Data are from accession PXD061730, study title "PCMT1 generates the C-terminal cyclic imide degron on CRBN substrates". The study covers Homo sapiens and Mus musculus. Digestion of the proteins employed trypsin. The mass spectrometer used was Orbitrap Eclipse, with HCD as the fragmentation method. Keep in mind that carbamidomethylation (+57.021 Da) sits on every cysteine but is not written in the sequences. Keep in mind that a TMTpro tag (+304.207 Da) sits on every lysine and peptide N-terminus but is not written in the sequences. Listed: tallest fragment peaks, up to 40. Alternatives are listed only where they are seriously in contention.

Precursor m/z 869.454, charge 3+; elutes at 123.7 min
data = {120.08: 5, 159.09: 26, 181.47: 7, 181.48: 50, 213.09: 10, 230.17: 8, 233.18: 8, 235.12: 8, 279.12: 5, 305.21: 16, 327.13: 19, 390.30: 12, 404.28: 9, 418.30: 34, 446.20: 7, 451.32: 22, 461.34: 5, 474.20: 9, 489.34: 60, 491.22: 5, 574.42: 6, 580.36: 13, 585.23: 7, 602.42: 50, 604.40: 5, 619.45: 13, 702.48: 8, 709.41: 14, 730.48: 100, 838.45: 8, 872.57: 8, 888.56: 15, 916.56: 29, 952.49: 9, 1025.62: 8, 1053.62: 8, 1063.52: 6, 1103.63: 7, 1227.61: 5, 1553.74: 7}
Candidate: LALQWHPDNFQNEEEK
Confidence in the match: 99%
Could also be: none found
Formula: C105[13C]14H178N26[15N]4O35 | Precursor neutral mass: 2605.340 Da
Fragment ions: y1 451.32, y2 580.36, y3 709.41, y4 838.45, y5 952.49, y7 1227.61, y10 1553.74, b1 418.30, b2 489.34, b3 602.42, b4 730.48, b5 916.56, b6 1053.62, y6-NH3 1063.52, a1 390.30, a2 461.34, a3 574.42, a4 702.48, a5 888.56, a6 1025.62, int PD 213.09, int HP 235.12, int PDN 327.13, int PDNF 474.20, imm F 120.08, imm W 159.09, intact tag 305.21